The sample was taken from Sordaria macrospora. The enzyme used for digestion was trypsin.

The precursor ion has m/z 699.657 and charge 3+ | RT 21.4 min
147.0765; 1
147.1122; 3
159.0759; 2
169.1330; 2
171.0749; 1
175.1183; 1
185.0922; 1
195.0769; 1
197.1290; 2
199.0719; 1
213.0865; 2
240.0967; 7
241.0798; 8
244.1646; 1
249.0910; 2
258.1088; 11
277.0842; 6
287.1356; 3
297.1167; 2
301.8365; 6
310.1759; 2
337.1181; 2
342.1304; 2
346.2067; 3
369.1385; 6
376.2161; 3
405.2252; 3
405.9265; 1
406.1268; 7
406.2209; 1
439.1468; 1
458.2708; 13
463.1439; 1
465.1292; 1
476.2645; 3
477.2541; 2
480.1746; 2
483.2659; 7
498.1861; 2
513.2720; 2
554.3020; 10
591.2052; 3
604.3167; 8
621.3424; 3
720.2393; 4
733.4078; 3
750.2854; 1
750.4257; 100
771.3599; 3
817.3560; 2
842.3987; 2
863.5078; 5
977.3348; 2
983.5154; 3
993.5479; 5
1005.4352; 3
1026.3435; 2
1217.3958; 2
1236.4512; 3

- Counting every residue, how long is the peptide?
  The peptide has 18 residues.

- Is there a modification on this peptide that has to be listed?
  Yes; oxidation on M1.

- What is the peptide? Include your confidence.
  {"M(ox)EEGQEQEQEIPVAHAQK": "99%"}

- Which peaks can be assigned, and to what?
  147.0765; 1 [unassigned]
147.1122; 3 [y1]
159.0759; 2 [unassigned]
169.1330; 2 [int. PV-CO]
171.0749; 1 [unassigned]
175.1183; 1 [unassigned]
185.0922; 1 [unassigned]
195.0769; 1 [unassigned]
197.1290; 2 [int. PV]
199.0719; 1 [unassigned]
213.0865; 2 [b2-CH4SO]
240.0967; 7 [int. QE-H2O]
241.0798; 8 [unassigned]
244.1646; 1 [unassigned]
249.0910; 2 [a2]
258.1088; 11 [int. QE]
277.0842; 6 [b2]
287.1356; 3 [unassigned]
297.1167; 2 [unassigned]
301.8365; 6 [unassigned]
310.1759; 2 [unassigned]
337.1181; 2 [unassigned]
342.1304; 2 [b3-CH4SO]
346.2067; 3 [y3]
369.1385; 6 [unassigned]
376.2161; 3 [unassigned]
405.2252; 3 [int. PVAH]
405.9265; 1 [unassigned]
406.1268; 7 [b3]
406.2209; 1 [unassigned]
439.1468; 1 [unassigned]
458.2708; 13 [unassigned]
463.1439; 1 [b4]
465.1292; 1 [unassigned]
476.2645; 3 [unassigned]
477.2541; 2 [unassigned]
480.1746; 2 [unassigned]
483.2659; 7 [y4]
498.1861; 2 [unassigned]
513.2720; 2 [unassigned]
554.3020; 10 [y5]
591.2052; 3 [b5]
604.3167; 8 [int. PVAHAQ]
621.3424; 3 [unassigned]
720.2393; 4 [b6]
733.4078; 3 [unassigned]
750.2854; 1 [unassigned]
750.4257; 100 [y7]
771.3599; 3 [unassigned]
817.3560; 2 [unassigned]
842.3987; 2 [unassigned]
863.5078; 5 [y8]
977.3348; 2 [unassigned]
983.5154; 3 [unassigned]
993.5479; 5 [unassigned]
1005.4352; 3 [unassigned]
1026.3435; 2 [unassigned]
1217.3958; 2 [unassigned]
1236.4512; 3 [unassigned]

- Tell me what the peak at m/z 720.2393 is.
  m/z 720.2393 represents b6, namely the first 6 residues (MEEGQE), charge 1+.